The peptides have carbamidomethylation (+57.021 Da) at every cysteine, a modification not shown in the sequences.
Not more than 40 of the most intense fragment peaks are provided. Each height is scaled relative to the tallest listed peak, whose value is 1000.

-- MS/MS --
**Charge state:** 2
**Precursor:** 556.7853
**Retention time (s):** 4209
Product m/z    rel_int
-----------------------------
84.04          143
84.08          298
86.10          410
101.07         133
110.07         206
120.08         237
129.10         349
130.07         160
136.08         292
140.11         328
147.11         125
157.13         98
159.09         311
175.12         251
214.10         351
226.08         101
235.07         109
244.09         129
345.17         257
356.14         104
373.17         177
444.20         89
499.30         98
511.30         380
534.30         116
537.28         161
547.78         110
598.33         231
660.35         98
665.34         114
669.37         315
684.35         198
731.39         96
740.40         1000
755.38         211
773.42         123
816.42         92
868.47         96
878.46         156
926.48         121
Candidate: WWAASPAPAR (almost certain, 99%)
Modifications: none; Formula: C53H73N15O12; Mass error: -0.2 ppm; Explained intensity: 39%; Bonds covered: 6 of 9; Protein: LEM domain-containing protein 2 (LEMD2, Q8NC56); Position in protein: 162-171
Fragment assignments: imm W 159.09, y1 175.12, a2 345.17, b2 373.17, b3 444.20, y5 511.30, precursor-H2O²⁺ 547.78, y6 598.33, y7 669.37, y8 740.40, y9 926.48
Likely also present: QDIAFAYQR (2+, m/z 556.28): b2 244.09, y4 537.28, y5 684.35, y6 755.38, y7 868.47

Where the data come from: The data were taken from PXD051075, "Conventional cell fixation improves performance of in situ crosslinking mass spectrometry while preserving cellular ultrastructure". Organisms in this study: Escherichia coli and Homo sapiens. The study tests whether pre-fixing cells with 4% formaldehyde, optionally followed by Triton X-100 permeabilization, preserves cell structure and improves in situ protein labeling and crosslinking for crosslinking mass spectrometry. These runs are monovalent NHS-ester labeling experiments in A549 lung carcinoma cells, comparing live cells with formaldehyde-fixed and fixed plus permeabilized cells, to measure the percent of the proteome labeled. Live, formaldehyde-fixed or fixed+permeabilized A549 cells labeled with 1 mM NHS ester for 30 min, Tris-quenched, formaldehyde reversed by boiling, SP3 cleanup, trypsin digest, C18 ZipTip; nanoLC C18 50 cm, Orbitrap Eclipse DDA stepped HCD. Recorded for this sample: strain: A549; material: cells; treatment: 4% formaldehyde fixation; dose: 1 mM labeling reagent; time: 30 min labeling; medium: Ham's F-12K with 10% FBS. Protein cleavage by trypsin. Run on Orbitrap Eclipse, fragmented with HCD.